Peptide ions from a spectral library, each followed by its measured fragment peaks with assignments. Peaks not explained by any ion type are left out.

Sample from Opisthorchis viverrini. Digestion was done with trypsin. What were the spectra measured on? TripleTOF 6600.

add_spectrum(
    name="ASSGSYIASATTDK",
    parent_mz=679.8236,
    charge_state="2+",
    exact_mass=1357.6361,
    mzs=[141.065, 147.111, 228.097, 285.116, 303.135, 372.159, 390.160, 464.230, 591.793, 622.310, 670.815, 693.342, 806.422, 969.467, 978.466, 1056.502, 1113.528, 1200.542],
    intensities=[11, 11, 17, 11, 11, 11, 11, 17, 17, 39, 28, 100, 78, 28, 11, 11, 61, 39],
    ann=["b2-H2O", "y1", "b3-H2O", "b4-H2O", "b4", "b5-H2O", "b5", "y4", "y12-H2O^2", "y6", "precursor-H2O^2", "y7", "y8", "y9", "b11-H2O", "y10", "y11", "y12"]
)
P(correct): 99%

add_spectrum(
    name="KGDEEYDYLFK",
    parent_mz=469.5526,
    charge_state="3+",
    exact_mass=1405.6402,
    mzs=[147.111, 294.172, 301.140, 407.257, 430.178, 541.231, 553.317, 559.248, 570.328, 685.363, 722.309, 820.315, 837.325, 848.439],
    intensities=[23, 15, 23, 17, 17, 23, 15, 100, 53, 100, 23, 15, 30, 38],
    ann=["y1", "y2", "b3", "y3", "b4", "b5-H2O", "y4-NH3", "b5", "y4", "y5", "b6", "b7-NH3", "b7", "y6"]
)
P(correct): 99%

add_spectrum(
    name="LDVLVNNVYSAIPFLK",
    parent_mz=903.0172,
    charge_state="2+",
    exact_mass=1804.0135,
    mzs=[245.126, 328.183, 413.277, 441.269, 504.320, 540.354, 617.399, 688.426, 751.414, 768.418, 775.467, 850.471, 894.501, 938.560, 1037.613, 1151.672, 1265.705, 1364.760, 1365.742],
    intensities=[8, 62, 9, 27, 100, 13, 17, 12, 16, 9, 23, 17, 8, 45, 25, 20, 37, 36, 13],
    ann=["int(PF)", "b3", "a4", "b4", "y4", "b5", "y5", "y6", "b7-NH3", "b7", "y7", "b8-NH3", "precursor-NH3^2", "y8", "y9", "y10", "y11", "y12", "y12+i"]
)
P(correct): 99%

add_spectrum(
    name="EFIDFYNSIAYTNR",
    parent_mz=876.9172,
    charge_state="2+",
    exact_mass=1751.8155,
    mzs=[120.083, 175.116, 249.124, 277.118, 372.193, 390.202, 487.224, 553.274, 624.294, 634.268, 652.288, 737.404, 824.417, 938.464, 1101.521, 1129.530, 1248.576, 1363.625, 1476.719],
    intensities=[27, 27, 35, 47, 13, 20, 47, 35, 53, 22, 29, 27, 55, 80, 100, 15, 67, 80, 33],
    ann=["Imm-F", "y1", "a2", "b2", "b3-H2O", "b3", "b4-H2O", "y4", "y5", "b5-H2O", "b5", "y6", "y7", "y8", "y9", "b9", "y10", "b11", "y12"]
)
P(correct): 99%